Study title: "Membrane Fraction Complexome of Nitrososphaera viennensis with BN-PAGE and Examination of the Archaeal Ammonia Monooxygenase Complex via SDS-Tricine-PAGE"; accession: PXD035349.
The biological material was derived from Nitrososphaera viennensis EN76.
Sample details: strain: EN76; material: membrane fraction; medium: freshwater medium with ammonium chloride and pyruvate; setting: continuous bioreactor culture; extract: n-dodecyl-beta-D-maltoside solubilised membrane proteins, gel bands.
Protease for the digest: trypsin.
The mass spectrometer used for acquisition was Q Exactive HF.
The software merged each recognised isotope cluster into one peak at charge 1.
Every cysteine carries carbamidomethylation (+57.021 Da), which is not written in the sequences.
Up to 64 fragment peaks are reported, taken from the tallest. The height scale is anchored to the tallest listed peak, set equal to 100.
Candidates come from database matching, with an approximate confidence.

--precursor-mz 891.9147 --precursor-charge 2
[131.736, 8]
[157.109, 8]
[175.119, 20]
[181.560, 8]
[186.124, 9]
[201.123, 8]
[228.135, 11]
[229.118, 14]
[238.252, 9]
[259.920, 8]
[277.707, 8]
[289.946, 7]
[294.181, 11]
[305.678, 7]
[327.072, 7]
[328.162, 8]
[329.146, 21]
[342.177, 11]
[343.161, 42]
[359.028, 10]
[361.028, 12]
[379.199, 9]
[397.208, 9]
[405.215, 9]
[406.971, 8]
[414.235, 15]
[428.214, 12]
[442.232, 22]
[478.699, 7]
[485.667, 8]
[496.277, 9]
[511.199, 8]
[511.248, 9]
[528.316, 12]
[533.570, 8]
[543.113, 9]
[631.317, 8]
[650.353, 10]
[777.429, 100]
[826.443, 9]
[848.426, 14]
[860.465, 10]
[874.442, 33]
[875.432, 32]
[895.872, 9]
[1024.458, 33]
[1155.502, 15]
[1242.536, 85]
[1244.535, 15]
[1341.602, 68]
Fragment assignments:
mz,ion
1242.536,y11
1341.602,y12
343.161,b3
1024.458,y9
442.232,b4
329.146,internal N(+0.98)NV
1155.502,y10
414.235,a4
229.118,b2
428.214,internal N(+0.98)NVV
294.181,y2
650.353,y5
405.215,y3-H2O
201.123,a2
Best candidate: IN(+0.98)NVVSMSDGDQVEFK (favoured) or INN(+0.98)VVSMSDGDQVEFK (outside chance)
From protein: Uncharacterized protein (NVIE_016740, A0A060HS03)
Taxon: Nitrososphaera viennensis